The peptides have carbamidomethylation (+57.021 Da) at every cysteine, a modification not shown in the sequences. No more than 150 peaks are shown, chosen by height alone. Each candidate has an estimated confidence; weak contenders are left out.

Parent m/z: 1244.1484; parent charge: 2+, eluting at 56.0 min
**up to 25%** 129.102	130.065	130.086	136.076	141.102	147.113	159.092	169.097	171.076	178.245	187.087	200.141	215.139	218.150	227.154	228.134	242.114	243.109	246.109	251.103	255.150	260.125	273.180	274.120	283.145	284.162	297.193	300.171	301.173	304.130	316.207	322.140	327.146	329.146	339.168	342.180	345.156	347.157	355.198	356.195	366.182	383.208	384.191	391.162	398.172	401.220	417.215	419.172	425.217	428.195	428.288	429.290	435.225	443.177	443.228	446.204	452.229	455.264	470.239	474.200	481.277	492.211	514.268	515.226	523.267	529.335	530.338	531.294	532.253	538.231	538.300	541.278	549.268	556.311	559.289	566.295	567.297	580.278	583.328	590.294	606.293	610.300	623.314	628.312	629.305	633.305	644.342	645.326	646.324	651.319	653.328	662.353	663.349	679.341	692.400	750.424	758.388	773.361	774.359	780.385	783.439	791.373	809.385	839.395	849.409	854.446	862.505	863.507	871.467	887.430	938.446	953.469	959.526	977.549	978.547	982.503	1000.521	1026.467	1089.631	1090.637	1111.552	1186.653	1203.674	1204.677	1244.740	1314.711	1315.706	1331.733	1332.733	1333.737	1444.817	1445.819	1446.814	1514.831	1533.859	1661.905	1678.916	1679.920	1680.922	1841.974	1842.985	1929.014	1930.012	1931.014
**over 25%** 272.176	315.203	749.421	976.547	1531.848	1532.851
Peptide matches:
1. WLTSASYFSLQNINLGYTLPAK [high]
PTMs: none; Formula: C117H175N27O33; Precursor error: -0.9 ppm; Intensity explained: 77%; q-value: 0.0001; Source protein: SusC/RagA family protein (CUB97_06180, A0A2M8M9J5); Species: Prevotella intermedia; Measured neutral mass: 2486.282 Da
Fragment annotation: y(1)-H2O = 129.102; y(1)-NH3 = 130.086; imm Y = 136.076; int(PA-CO) = 141.102; y(1) = 147.113; imm W = 159.092; int(PA) = 169.097; y(2)-H2O = 200.141; int(LT) = 215.139; y(2) = 218.150; int(NI) = 228.134; int(TSA-H2O) = 242.114; int(QN) = 243.109; int(SAS) = 246.109; int(SY) = 251.103; int(TSA) = 260.125; a(2) = 272.176; a(2) M+1 = 273.180; y(3)-H2O = 297.193; b(2) = 300.171; b(2) M+1 = 301.173; int(ASY-H2O) = 304.130; y(3) = 315.203; y(3) M+1 = 316.207; int(ASY) = 322.140; int(NIN) = 342.180; int(TSAS) = 347.157; int(LQN) = 356.195; b(3)-H2O = 383.208; int(SYF) = 398.172; b(3) = 401.220; y(4) = 428.288; y(4) M+1 = 429.290; int(LGYT) = 435.225; int(SLQN) = 443.228; int(NINL) = 455.264; b(4)-H2O = 470.239; y(5) = 529.335; y(5) M+1 = 530.338; a(5) = 531.294; b(5)-H2O = 541.278; b(5) = 559.289; b(6)-H2O = 628.312; y(6) = 692.400; y(7) = 749.421; y(7) M+1 = 750.424; b(7)-H2O = 791.373; b(7) = 809.385; y(8) = 862.505; y(8) M+1 = 863.507; b(8)-H2O = 938.446; y(9)-NH3 = 959.526; y(9) = 976.547; y(9) M+1 = 977.549; y(9) M+2 = 978.547; y(18)²⁺ = 1000.521; y(10) = 1089.631; y(10) M+1 = 1090.637; y(11)-NH3 = 1186.653; y(11) = 1203.674; y(11) M+1 = 1204.677; y(12)-NH3 = 1314.711; y(12)-NH3 M+1 = 1315.706; y(12) = 1331.733; y(12) M+1 = 1332.733; y(12) M+2 = 1333.737; y(13) = 1444.817; y(13) M+1 = 1445.819; y(13) M+2 = 1446.814; y(14)-NH3 = 1514.831; y(14) = 1531.848; y(14) M+1 = 1532.851; y(14) M+2 = 1533.859; y(15)-NH3 = 1661.905; y(15) = 1678.916; y(15) M+1 = 1679.920; y(15) M+2 = 1680.922; y(16) = 1841.974; y(16) M+1 = 1842.985; y(17) = 1929.014; y(17) M+1 = 1930.012; y(17) M+2 = 1931.014

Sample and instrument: The material is from Prevotella intermedia ATCC 25611 = DSM 20706. Experimental condition: strain: ATCC 25611. Enzymatic digestion was performed using trypsin. The mass spectrometer was Orbitrap Fusion Lumos.